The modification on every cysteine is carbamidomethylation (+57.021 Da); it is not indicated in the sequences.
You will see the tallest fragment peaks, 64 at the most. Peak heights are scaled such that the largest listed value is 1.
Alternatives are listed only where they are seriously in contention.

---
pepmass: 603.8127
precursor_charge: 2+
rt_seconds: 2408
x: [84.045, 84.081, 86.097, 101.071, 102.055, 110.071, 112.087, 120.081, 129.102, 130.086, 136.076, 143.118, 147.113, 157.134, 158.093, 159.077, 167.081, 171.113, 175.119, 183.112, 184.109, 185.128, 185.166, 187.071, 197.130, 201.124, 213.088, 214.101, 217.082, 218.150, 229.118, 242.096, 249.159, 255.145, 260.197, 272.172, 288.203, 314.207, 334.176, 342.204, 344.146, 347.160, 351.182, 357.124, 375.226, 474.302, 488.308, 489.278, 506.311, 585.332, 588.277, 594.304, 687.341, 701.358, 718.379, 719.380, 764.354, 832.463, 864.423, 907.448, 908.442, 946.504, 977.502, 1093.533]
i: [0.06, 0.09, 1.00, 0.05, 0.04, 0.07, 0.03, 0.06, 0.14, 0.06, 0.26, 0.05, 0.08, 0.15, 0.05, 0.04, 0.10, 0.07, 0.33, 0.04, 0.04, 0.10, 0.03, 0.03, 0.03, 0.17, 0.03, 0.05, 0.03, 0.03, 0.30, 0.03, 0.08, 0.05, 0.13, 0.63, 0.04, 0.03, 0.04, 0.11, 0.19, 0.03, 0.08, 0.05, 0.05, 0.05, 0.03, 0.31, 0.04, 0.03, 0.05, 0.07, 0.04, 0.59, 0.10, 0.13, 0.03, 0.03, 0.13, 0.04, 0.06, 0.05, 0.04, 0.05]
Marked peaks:
  84.045 immonium E-H2O
  86.097 immonium L/I
  101.071 immonium Q
  102.055 immonium E
  112.087 immonium R-NH3
  120.081 immonium F
  143.118 a2
  158.093 y1-NH3
  171.113 b2
  175.119 y1
  288.203 y2
  489.278 y4-NH3
  506.311 y4
  1093.533 y10
Peptide call: LGESAQDFALR
Posterior probability: 70%
Runners-up: IGESAQDFALR, probability 10%; IDIYPDGGISR with an M+1 precursor, probability 5%; anything else, probability 15%

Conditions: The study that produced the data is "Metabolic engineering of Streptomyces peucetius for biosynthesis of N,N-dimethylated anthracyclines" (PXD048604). Species of origin: Streptomyces peucetius subsp. caesius. Proteins were digested with trypsin. Precursors were fragmented using HCD; instrument: Q Exactive HF.